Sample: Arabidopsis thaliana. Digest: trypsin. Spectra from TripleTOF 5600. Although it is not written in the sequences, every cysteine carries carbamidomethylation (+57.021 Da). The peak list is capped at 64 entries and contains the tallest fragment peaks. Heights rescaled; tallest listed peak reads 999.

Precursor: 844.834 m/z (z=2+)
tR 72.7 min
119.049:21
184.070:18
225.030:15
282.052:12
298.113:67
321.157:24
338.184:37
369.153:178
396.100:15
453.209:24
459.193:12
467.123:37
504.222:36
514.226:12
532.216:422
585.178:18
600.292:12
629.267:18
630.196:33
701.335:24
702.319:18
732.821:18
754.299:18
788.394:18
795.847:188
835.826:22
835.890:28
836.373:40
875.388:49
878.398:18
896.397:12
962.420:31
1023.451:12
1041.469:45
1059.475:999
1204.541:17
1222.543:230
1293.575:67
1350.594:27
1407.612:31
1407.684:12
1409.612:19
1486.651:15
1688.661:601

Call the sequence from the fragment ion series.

Precursor record: m/z 844.834 | charge 2+ | neutral mass 1687.653 Da.

y series, read from the C-terminus, starting from water plus a proton (19.018):
y2 338.184: +319.166 = perhaps R + Y (order unknown)
y3 453.209: +115.025 = D
y5 701.335: +248.126 = perhaps F + T (order unknown)
y7 875.388: +174.053 = perhaps S + S
y8 962.420: +87.032 = S
y9 1059.475: +97.055 = P
y10 1222.543: +163.068 = Y
y11 1293.575: +71.032 = A
y12 1350.594: +57.019 = G
y13 1407.612: +57.018 = G
Step from the last y ion to MH+: 281.05 = a gap (residues unknown)

In the b series, reading runs from the N-terminus and begins at a proton (1.007):
b(n) 225.030: +224.023 = a gap (residues unknown)
b(n) 282.052: +57.022 = G
b(n) 467.123: +185.071 = perhaps A + N, or G + Q (order unknown)
b(n) 630.196: +163.073 = Y

From these steps alone: [gap 224.023]GGGAYPS[gap 174.053][gap 248.126]D[gap 319.166].

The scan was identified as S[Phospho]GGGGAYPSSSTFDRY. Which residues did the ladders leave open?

S[Phospho]G weighs 224.020, for the gap of 224.023.
SS weighs 174.064, for the gap of 174.053.
TF weighs 248.116, for the gap of 248.126.
RY weighs 319.164, for the gap of 319.166.
Peptide mass: 1687.652 Da (calculated).

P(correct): 99%
Fragment ions:
| m/z | ion |
|---|---|
| 184.070 | b3-H3PO4 |
| 225.030 | b2 |
| 282.052 | b3 |
| 298.113 | b5-H3PO4 |
| 321.157 | y2-NH3 |
| 338.184 | y2 |
| 369.153 | b6-H3PO4 |
| 453.209 | y3 |
| 467.123 | b6 |
| 532.216 | b7-H3PO4 |
| 629.267 | b8-H3PO4 |
| 630.196 | b7 |
| 701.335 | y5 |
| 732.821 | y14++ |
| 754.299 | b15++ |
| 795.847 | precursor-H3PO4++ |
| 835.826 | precursor-H2O++ |
| 875.388 | y7 |
| 962.420 | y8 |
| 1041.469 | y9-H2O |
| 1059.475 | y9 |
| 1204.541 | y10-H2O |
| 1222.543 | y10 |
| 1293.575 | y11 |
| 1350.594 | y12 |
| 1407.612 | y13 |
| 1409.612 | b15-H3PO4 |
| 1688.661 | precursor |